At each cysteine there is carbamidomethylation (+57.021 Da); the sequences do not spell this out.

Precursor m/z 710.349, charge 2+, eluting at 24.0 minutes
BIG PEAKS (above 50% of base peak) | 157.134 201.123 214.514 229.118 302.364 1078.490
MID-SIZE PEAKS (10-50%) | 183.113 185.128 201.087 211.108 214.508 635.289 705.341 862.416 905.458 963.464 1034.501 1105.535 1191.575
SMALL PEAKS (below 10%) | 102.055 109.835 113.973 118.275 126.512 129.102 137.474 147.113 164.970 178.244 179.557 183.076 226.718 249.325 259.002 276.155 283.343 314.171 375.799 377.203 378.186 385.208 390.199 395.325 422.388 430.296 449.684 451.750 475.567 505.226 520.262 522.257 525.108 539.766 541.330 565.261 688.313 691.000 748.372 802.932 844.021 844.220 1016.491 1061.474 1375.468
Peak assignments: 147.113 is y1 +K, 276.155 is y2 +E, 377.203 is y3 +T, 635.289 is y5 +EE, 748.372 is y6 +I, 862.416 is y7 +N, 963.464 is y8 +T, 1078.490 is y9 +D, 1191.575 is y10 +I, 229.118 is b2 +EV, 129.102 is y1-18, 211.108 is b2-18, 102.055 is a1, 201.123 is a2
Candidate sequences:
* EVIDTNIEETEK (confidence 99%)
Mods: none; Chemical formula: C59H98N14O26; Calculated monoisotopic mass: 1418.6777 Da; Matched intensity: 42%; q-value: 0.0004; Species: Legionella pneumophila; Measured neutral mass: 1418.683 Da; Residues the ladder does not order: E1-V2

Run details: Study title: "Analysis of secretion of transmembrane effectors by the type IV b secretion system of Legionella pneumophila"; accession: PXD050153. Sample species: Legionella pneumophila. Proteolysis was carried out with trypsin. Instrument = Q Exactive; fragmentation = HCD.